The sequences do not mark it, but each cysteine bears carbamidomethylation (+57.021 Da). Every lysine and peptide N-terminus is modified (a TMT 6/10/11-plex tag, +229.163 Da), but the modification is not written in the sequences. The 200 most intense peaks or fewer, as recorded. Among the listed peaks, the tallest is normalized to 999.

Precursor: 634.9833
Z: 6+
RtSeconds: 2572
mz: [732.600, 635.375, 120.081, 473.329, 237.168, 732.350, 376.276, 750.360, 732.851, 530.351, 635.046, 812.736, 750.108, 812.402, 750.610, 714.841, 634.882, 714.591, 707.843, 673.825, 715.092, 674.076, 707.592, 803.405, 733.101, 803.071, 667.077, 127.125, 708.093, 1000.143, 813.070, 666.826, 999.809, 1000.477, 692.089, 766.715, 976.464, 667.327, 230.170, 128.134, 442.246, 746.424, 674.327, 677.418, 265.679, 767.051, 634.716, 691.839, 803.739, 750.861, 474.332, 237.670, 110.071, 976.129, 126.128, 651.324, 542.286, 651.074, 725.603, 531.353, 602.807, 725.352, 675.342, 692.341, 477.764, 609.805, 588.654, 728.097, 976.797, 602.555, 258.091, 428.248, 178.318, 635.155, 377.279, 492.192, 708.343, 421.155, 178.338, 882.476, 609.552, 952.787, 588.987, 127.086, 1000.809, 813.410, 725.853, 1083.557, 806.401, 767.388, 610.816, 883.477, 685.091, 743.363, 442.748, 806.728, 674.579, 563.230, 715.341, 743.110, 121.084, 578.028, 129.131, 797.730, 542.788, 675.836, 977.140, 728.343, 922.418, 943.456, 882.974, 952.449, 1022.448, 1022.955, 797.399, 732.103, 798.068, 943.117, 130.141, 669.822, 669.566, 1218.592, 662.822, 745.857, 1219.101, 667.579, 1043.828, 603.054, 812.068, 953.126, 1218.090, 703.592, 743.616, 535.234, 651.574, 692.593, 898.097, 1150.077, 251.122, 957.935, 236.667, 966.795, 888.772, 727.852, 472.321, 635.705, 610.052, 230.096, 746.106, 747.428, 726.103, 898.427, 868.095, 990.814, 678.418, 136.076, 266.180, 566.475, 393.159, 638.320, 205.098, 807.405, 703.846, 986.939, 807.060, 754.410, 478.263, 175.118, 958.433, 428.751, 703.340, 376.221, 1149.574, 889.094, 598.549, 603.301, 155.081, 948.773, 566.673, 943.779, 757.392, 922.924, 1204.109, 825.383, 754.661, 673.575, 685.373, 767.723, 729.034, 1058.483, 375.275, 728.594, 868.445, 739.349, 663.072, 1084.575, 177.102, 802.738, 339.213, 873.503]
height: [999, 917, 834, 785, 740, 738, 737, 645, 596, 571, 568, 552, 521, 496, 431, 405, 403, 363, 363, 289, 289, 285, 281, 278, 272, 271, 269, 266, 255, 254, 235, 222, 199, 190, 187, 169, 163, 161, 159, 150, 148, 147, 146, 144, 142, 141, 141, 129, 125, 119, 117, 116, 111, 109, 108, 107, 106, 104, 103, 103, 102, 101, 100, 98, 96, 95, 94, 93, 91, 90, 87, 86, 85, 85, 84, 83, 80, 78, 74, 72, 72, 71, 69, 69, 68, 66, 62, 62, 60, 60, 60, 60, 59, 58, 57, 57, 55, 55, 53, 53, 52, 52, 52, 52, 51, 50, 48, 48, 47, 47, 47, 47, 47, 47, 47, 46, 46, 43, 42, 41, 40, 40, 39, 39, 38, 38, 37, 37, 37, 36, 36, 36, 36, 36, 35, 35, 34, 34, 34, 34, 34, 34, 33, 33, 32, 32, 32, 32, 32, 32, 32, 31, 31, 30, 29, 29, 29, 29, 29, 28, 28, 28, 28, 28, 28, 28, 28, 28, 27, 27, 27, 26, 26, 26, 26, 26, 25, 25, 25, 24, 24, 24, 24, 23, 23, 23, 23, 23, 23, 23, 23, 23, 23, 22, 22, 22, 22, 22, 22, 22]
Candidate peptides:
1) TLTSGGHAEHEGKPYCNHPCYAAMFGPK - secure, 99%
PTMs: only the fixed ones | Calculated mass: 3803.8579 Da | Precursor mass error: -0.5 ppm | Explained intensity: 41% | Cleavages seen: 18 of 27 | Precursor neutral mass: 3803.856 Da | Residues whose order the peaks leave open: T1-G6, P14-N17, P19-C20
Peak annotations:
- 376.28: y1
- 473.33: y2
- 237.17: y2²⁺
- 530.35: y3
- 265.68: y3²⁺
- 677.42: y4
- 339.21: y4²⁺
- 746.42: b6
- 442.25: b7²⁺
- 477.76: b8²⁺
- 1083.56: b9
- 542.29: b9²⁺
- 610.82: b10²⁺
- 675.34: b11²⁺
- 703.85: b12²⁺
- 882.48: b13²⁺
- 588.65: b13³⁺
- 1149.57: b17²⁺
- 766.72: b17³⁺
- 1218.09: b18²⁺
- 812.40: b18³⁺
- 898.10: b20³⁺
- 952.45: b21³⁺
- 976.13: b22³⁺
- 999.81: b23³⁺
- 745.86: y11-NH3²⁺
- 127.09: GP-CO internal
- 155.08: GP internal
- 177.10: FG-CO internal
- 205.10: FG internal
- 230.10: PC-CO internal
- 258.09: PC internal
- 421.16: PYC internal
- 492.19: PCYA internal
- 563.23: PCYAA internal
- 110.07: H immonium
- 120.08: F immonium
- 136.08: Y immonium
- 230.17: intact tag
- 126.13: reporter ion
- 127.13: reporter ion
- 128.13: reporter ion
- 129.13: reporter ion
- 130.14: reporter ion
- 121.08: F immonium 13C
- 237.67: y2²⁺ 13C
- 266.18: y3²⁺ 13C
- 377.28: y1 13C
- 442.75: b7²⁺ 13C
- 474.33: y2 13C
- 478.26: b8²⁺ 13C
- 531.35: y3 13C
- 542.79: b9²⁺ 13C
- 588.99: b13³⁺ 13C
- 678.42: y4 13C
- 747.43: b6 13C
- 767.05: b17³⁺ 13C
- 767.39: b17³⁺ 13C2
- 767.72: b17³⁺ 13C3
- 812.74: b18³⁺ 13C
- 813.07: b18³⁺ 13C2
- 813.41: b18³⁺ 13C3
- 882.97: b13²⁺ 13C
- 883.48: b13²⁺ 13C2
- 898.43: b20³⁺ 13C
- 952.79: b21³⁺ 13C
- 953.13: b21³⁺ 13C2
- 976.46: b22³⁺ 13C
- 976.80: b22³⁺ 13C2
- 977.14: b22³⁺ 13C3
- 1000.14: b23³⁺ 13C
- 1000.48: b23³⁺ 13C2
- 1000.81: b23³⁺ 13C3
- 1150.08: b17²⁺ 13C
- 1218.59: b18²⁺ 13C
- 1219.10: b18²⁺ 13C2

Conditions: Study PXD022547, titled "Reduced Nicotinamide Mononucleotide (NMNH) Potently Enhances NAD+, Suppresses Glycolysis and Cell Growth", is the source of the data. Sample origin: Homo sapiens. The sample: material: cultured cells. The peptides result from digestion with trypsin. Spectra were acquired by HCD fragmentation; the instrument was Orbitrap Fusion Lumos.